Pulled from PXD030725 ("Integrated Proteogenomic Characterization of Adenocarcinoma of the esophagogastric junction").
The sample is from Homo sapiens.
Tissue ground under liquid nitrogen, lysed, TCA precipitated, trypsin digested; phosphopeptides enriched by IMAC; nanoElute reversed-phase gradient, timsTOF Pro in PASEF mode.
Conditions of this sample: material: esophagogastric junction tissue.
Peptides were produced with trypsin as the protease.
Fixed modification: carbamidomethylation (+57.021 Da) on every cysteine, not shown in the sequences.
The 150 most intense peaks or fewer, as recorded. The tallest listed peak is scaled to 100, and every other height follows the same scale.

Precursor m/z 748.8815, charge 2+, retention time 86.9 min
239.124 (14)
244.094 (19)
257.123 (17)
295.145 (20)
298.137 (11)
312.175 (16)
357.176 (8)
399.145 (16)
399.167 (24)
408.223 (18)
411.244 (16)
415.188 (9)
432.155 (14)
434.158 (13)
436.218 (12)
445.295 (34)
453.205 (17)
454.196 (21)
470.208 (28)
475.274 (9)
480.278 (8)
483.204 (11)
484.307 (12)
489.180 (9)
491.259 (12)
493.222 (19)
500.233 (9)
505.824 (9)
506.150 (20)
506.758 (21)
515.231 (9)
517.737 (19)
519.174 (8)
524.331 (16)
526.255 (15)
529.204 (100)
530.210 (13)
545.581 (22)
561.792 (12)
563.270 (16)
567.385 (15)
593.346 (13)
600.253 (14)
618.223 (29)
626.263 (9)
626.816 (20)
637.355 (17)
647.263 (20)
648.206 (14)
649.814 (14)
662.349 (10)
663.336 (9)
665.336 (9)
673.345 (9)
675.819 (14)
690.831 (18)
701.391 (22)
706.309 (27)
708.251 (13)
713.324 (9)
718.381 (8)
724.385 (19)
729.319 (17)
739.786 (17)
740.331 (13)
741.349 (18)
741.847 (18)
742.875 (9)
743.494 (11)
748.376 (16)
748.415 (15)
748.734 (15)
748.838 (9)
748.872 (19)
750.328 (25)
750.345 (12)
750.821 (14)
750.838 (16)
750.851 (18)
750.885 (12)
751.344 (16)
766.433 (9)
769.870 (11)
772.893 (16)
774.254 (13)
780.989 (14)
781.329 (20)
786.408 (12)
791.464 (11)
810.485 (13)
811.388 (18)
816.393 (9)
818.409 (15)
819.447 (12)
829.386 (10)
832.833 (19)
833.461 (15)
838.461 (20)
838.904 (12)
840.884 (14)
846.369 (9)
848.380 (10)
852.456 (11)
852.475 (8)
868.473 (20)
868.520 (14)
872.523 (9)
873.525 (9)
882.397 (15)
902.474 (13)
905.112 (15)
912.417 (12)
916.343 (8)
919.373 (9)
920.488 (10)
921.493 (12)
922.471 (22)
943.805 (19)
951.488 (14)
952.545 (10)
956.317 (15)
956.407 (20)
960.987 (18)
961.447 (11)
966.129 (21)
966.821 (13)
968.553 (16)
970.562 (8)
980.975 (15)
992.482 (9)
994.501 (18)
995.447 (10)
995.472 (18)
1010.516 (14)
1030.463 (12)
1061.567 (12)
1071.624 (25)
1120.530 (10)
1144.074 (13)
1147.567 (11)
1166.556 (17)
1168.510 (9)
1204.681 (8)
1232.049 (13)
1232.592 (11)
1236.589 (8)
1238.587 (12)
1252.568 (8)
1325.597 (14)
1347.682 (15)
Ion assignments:
244.09	b(3)
445.30	y(4)
529.20	b(6)
530.21	b(6) 13C
626.26	b(7)
968.55	y(9)
1147.57	b(12)-H2O
1252.57	b(13)
1347.68	b(14)-H2O
Proposed sequence: GADPGMPEPTVLSLL
Chance of being right: 25%
Precursor neutral mass: 1495.748 Da